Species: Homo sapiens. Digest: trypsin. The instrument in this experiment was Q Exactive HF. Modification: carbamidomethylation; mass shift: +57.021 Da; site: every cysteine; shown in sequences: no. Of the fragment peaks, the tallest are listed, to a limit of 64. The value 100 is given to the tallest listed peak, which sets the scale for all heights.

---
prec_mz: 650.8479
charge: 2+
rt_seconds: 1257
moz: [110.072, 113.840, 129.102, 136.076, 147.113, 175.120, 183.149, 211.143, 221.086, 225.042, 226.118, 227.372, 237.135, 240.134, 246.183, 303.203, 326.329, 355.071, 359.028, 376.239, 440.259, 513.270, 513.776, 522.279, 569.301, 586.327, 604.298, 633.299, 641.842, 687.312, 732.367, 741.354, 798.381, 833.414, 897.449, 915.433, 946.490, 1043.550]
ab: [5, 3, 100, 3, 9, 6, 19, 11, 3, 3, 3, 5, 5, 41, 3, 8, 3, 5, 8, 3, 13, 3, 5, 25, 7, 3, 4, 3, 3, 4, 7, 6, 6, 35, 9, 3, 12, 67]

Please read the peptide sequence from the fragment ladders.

The precursor at m/z 650.8479, charge 2+, has a neutral mass of 1299.681 Da.

y series, read from the C-terminus, starting from water plus a proton (19.018):
y1 147.113: +128.095 = K
y2 246.183: +99.070 = V
y3 303.203: +57.020 = G
y4 440.259: +137.056 = H
y5 569.301: +129.042 = E
y6 732.367: +163.066 = Y
y7 833.414: +101.047 = T
y8 946.490: +113.076 = L/I
y9 1043.550: +97.060 = P
Beyond the last y ion, up to the whole peptide (MH+): 257.14 = perhaps E + K, or R + T (order unknown)

The steps fix (257.14 Da)PLTYEHGVK, where a mass stands for residues that they leave open. Leu and Ile weigh the same, so both are written L.

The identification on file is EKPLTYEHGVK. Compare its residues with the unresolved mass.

257.14 = EK (calculated 257.138)
Peptide mass: 1299.682 Da (calculated).

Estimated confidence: 99%
Labelled peaks:
imm. H: 110.072
y1-H2O: 129.102
imm. Y: 136.076
y1: 147.113
PL-CO internal: 183.149
PL internal: 211.143
b2-H2O: 240.134
y2: 246.183
y3: 303.203
y4: 440.259
y9-H2O++: 513.270
y9++: 522.279
y5: 569.301
y10++: 586.327
PLTYE internal: 604.298
precursor-H2O++: 641.842
y6: 732.367
PLTYEH internal: 741.354
y7: 833.414
y8: 946.490
y9: 1043.550